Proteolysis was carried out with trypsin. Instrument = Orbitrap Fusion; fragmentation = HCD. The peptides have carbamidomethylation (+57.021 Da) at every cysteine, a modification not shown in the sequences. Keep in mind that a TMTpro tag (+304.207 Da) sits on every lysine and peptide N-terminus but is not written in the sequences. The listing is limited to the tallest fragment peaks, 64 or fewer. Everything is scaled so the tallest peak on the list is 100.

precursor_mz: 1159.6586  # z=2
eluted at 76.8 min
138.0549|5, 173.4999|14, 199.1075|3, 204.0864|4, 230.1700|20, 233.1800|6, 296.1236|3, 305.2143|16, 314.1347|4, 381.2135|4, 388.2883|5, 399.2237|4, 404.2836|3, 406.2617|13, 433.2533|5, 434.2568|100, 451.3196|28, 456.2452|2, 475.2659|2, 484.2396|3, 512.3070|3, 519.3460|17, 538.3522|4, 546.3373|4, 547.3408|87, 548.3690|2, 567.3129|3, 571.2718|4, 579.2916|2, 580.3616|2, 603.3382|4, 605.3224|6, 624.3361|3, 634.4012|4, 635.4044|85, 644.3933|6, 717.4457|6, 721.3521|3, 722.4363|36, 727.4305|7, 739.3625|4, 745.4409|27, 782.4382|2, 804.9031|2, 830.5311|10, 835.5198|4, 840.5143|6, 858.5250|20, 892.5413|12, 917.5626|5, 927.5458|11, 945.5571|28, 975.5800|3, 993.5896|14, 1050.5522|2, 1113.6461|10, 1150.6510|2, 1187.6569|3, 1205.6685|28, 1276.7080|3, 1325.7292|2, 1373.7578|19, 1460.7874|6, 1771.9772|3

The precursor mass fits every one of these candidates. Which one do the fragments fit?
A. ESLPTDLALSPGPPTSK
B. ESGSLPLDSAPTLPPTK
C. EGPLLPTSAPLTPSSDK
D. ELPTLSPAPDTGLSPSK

Candidate D: ELPTLSPAPDTGLSPSK.

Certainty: 0.99
Identified fragments:
* 199.1075 = int(PT)
* 296.1236 = int(PDT-H2O)
* 305.2143 = cleaved tag
* 314.1347 = int(PDT)
* 399.2237 = int(PTLS)
* 406.2617 = a1
* 434.2568 = b1
* 451.3196 = y1
* 484.2396 = int(PDTGL)
* 519.3460 = a2
* 538.3522 = y2
* 547.3408 = b2
* 567.3129 = int(PTLSPA)
* 571.2718 = int(PDTGLS)
* 603.3382 = y9(2+)
* 635.4044 = y3
* 644.3933 = b3
* 717.4457 = a4
* 722.4363 = y4
* 727.4305 = b4-H2O
* 745.4409 = b4
* 830.5311 = a5
* 835.5198 = y5
* 840.5143 = b5-H2O
* 858.5250 = b5
* 892.5413 = y6
* 917.5626 = a6
* 927.5458 = b6-H2O
* 945.5571 = b6
* 975.5800 = y7-H2O
* 993.5896 = y7
* 1113.6461 = b8
* 1150.6510 = precursor-H2O(2+)
* 1187.6569 = y9-H2O
* 1205.6685 = y9
* 1276.7080 = y10
* 1325.7292 = b10
* 1373.7578 = y11
* 1460.7874 = y12
* 1771.9772 = y15